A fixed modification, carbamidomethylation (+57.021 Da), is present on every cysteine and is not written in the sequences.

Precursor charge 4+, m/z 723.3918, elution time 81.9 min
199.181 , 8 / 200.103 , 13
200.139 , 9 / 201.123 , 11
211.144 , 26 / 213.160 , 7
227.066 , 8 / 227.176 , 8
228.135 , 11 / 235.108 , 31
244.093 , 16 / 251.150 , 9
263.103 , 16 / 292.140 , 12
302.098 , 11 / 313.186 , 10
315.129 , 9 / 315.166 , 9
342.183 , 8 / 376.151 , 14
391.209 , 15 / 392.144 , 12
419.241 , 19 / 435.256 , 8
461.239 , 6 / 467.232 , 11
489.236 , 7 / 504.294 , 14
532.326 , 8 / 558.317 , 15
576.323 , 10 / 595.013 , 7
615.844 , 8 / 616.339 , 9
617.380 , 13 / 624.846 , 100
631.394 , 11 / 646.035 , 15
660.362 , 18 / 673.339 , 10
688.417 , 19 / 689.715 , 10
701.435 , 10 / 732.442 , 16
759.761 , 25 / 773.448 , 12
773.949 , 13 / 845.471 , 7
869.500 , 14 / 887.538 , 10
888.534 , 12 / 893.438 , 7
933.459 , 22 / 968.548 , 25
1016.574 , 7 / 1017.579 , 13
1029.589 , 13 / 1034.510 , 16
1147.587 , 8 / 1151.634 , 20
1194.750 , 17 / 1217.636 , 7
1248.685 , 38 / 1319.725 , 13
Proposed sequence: LAQDGEPLMPGHVLIAPPGQHTVIPFR (99%)
Elemental formula: C132H208N36O35S
Precursor error: +2.0 ppm
Intensity explained: 64%
Cleavages seen: 13 of 26
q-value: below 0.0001
From protein: Protein-glutamate methylesterase/protein-glutamine glutaminase 2 (cheB2, Q1D225)
Observed mass: 2889.538 Da
Residues whose order the peaks leave open: L1-Q3, D4-E6, P7-L8, P10-V13, P18-Q20, P25-R27
Interpreted peaks:
199.181 , 8 "internal-LI-CO" / 200.103 , 13 "internal-AQ"
200.139 , 9 "?" / 201.123 , 11 "internal-TV"
211.144 , 26 "internal-PL" / 213.160 , 7 "internal-VL"
227.066 , 8 "?" / 227.176 , 8 "internal-LI"
228.135 , 11 "?" / 235.108 , 31 "?"
244.093 , 16 "internal-QD" / 251.150 , 9 "?"
263.103 , 16 "?" / 292.140 , 12 "internal-PGH"
302.098 , 11 "internal-DGE" / 313.186 , 10 "b3"
315.129 , 9 "internal-AQD" / 315.166 , 9 "?"
342.183 , 8 "internal-PLM" / 376.151 , 14 "?"
391.209 , 15 "internal-PGHV" / 392.144 , 12 "?"
419.241 , 19 "y3" / 435.256 , 8 "y7 2+"
461.239 , 6 "?" / 467.232 , 11 "?"
489.236 , 7 "?" / 504.294 , 14 "internal-PGHVL"
532.326 , 8 "y4" / 558.317 , 15 "?"
576.323 , 10 "y10 2+" / 595.013 , 7 "?"
615.844 , 8 "y11-H2O 2+" / 616.339 , 9 "y11-NH3 2+"
617.380 , 13 "internal-PGHVLI" / 624.846 , 100 "y11 2+"
631.394 , 11 "y5" / 646.035 , 15 "y18 3+"
660.362 , 18 "y12 2+" / 673.339 , 10 "b13 2+"
688.417 , 19 "?" / 689.715 , 10 "y19 3+"
701.435 , 10 "?" / 732.442 , 16 "y6"
759.761 , 25 "y21 3+" / 773.448 , 12 "y14 2+"
773.949 , 13 "y14 2+ 13C" / 845.471 , 7 "?"
869.500 , 14 "y7" / 887.538 , 10 "?"
888.534 , 12 "?" / 893.438 , 7 "?"
933.459 , 22 "?" / 968.548 , 25 "y18 2+"
1016.574 , 7 "?" / 1017.579 , 13 "?"
1029.589 , 13 "?" / 1034.510 , 16 "?"
1147.587 , 8 "?" / 1151.634 , 20 "y10"
1194.750 , 17 "?" / 1217.636 , 7 "?"
1248.685 , 38 "y11" / 1319.725 , 13 "y12"

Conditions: The sample was prepared from Myxococcus xanthus DK 1622. Experimental condition: strain: DK1622 derivative. The sample was digested using trypsin. Spectrometer: Q Exactive.